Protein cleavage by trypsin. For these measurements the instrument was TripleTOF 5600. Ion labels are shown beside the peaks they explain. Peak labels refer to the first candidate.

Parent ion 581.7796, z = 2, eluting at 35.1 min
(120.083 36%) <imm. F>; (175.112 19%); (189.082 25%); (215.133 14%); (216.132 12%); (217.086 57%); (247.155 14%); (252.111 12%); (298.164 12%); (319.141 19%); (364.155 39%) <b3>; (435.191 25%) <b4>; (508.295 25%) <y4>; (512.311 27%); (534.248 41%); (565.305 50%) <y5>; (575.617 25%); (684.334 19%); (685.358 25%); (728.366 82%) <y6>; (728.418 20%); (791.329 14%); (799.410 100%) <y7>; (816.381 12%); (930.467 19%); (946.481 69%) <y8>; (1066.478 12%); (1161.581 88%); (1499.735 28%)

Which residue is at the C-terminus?
Arginine, R.

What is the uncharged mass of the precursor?
Subtract 1.00728 from the m/z and multiply the result by 2: 1161.545 Da.

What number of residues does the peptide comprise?
Length: 10 residues.

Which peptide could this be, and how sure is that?
SEFAYGSFVR
ID confidence: 0.99
Next best: none

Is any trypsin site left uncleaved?
No, none.